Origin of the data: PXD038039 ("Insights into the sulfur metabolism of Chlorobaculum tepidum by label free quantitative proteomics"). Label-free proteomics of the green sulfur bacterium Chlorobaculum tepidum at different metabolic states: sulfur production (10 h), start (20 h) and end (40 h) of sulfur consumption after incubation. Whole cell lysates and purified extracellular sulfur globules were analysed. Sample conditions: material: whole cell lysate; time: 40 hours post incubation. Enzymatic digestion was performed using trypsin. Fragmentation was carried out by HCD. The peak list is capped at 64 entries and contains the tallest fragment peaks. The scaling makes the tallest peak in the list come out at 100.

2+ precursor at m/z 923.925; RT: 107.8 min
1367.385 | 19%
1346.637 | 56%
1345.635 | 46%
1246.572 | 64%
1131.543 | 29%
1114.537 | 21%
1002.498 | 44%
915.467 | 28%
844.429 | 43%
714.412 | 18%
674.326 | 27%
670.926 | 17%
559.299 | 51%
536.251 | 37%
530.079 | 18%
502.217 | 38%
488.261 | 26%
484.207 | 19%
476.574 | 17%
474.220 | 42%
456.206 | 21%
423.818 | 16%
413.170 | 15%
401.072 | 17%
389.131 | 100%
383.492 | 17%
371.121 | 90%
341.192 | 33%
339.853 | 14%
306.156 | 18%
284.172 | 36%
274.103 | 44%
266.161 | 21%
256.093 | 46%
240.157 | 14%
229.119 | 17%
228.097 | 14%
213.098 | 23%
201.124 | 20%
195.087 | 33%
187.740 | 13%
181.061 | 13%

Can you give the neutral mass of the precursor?
Using (m/z − 1.00728) × 2, the mass is 1845.835 Da.

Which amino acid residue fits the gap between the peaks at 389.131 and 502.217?
The gap equals 113.086 and corresponds to leucine or isoleucine (L/I), which has a residue mass of 113.084.

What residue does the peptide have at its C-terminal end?
K, lysine.

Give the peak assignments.
389.131 b4, 371.121 b4-H2O, 1246.572 y12, 1346.637 y13 isotope, 559.299 y5, 256.093 b3-H2O, 1345.635 y13, 1002.498 y10, 274.103 b3, 844.429 y8, 474.220 a5, 502.217 b5, 284.172 y2, 341.192 y3, 195.087 GH internal, 1131.543 y11, 915.467 y9, 674.326 y6, 488.261 y4, 266.161 y2-H2O, 201.124 DI-CO internal, 484.207 b5-H2O, 229.119 DI internal

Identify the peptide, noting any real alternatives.
1. DGTDIVDESAGIDAFGHK (confidence 99%)

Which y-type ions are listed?
y2, y3, y4, y5, y6, y8, y9, y10, y11, y12 and y13.

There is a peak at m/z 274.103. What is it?
The signal at m/z 274.103 corresponds to b3, namely the first 3 residues (DGT), charge 1+.

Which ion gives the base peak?
mz=389.131; ion=b4; description=the first 4 residues (DGTD), charge 1+

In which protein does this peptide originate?
Phosphofructokinase (pfk-1, Q8KC23), residues 240 to 257.